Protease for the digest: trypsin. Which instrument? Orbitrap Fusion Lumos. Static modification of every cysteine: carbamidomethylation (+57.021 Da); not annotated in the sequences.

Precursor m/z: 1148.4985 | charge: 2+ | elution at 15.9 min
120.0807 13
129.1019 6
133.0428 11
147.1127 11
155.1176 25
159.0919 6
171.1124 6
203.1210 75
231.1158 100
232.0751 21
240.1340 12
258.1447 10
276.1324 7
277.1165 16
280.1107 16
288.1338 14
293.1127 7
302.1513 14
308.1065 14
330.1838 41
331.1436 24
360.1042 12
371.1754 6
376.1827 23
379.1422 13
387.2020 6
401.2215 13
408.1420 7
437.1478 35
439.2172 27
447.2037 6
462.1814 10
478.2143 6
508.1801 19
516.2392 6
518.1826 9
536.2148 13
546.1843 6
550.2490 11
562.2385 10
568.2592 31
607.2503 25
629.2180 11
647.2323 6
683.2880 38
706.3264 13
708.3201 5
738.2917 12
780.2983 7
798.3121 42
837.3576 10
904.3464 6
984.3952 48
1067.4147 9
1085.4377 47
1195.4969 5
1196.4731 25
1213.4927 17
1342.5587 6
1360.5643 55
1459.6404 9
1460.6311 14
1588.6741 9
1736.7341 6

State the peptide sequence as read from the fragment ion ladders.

Precursor at m/z 1148.4985 and 2+, hence neutral mass 2294.982 Da.

y series | from C-terminus | start H2O + H+ (19.018):
y1 147.1127: +128.0949 = K
y3 439.2172: +292.1045 = a gap that may be E + Y (this step gives no order)
y4 568.2592: +129.0420 = E
y5 683.2880: +115.0288 = D
y6 798.3121: +115.0241 = D
y7 984.3952: +186.0831 = W
y8 1085.4377: +101.0425 = T
y9 1213.4927: +128.0550 = Q
y10 1360.5643: +147.0716 = F
y11 1459.6404: +99.0761 = V
y12 1588.6741: +129.0337 = E
From: last y ion; to: whole peptide (MH+); difference: 707.32 = an unread stretch

Series: b; read from: N-terminus; start: a proton (1.007):
b2 231.1158: +230.1085 = a gap that may be E + T, or M + V (this step gives no order)
b3 330.1838: +99.0680 = V
b4 401.2215: +71.0377 = A
b6 708.3201: +307.0986 = a gap that may be C(+57.02) + F (this step gives no order)
b7 837.3576: +129.0375 = E

The steps fix [230.1085]VA[307.0986]EVFQTWDDE[292.1045]K, where a mass stands for residues that they leave open.

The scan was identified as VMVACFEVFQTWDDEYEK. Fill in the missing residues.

Gap 230.1085 -> VM (230.109)
Gap 307.0986 -> C(+57.02)F (307.099)
Gap 292.1045 -> YE (292.106)
The whole peptide comes to 2294.986 Da, against 2294.982 measured.

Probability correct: 0.99
Interpreted peaks: y1 at 147.1127, y3 at 439.2172, y4 at 568.2592, y5 at 683.2880, y6 at 798.3121, y7 at 984.3952, y8 at 1085.4377, y9 at 1213.4927, y9++ at 607.2503, y10 at 1360.5643, y11 at 1459.6404, y12 at 1588.6741, b2 at 231.1158, b3 at 330.1838, b4 at 401.2215, b6 at 708.3201, b7 at 837.3576, y1-H2O at 129.1019, y2-H2O at 258.1447, y4-H2O at 550.2490, y6-H2O at 780.2983, y8-H2O at 1067.4147, y9-H2O at 1195.4969, y9-NH3 at 1196.4731, y10-H2O at 1342.5587, a2 at 203.1210, int VA at 171.1124, int AC at 232.0751, int FQ at 276.1324, int FE at 277.1165, int CF-CO at 280.1107, int TW at 288.1338, int EY at 293.1127, int MVA at 302.1513, int CF at 308.1065, int VAC at 331.1436, int DDE at 360.1042, int FEV at 376.1827, int ACF at 379.1422, int DEY at 408.1420, int CFE at 437.1478, int MVAC at 462.1814, int TWDD at 518.1826, int CFEV at 536.2148, int WDDE at 546.1843, immonium F at 120.0807, immonium C(cam) at 133.0428, immonium W at 159.0919, y11 M+1 at 1460.6311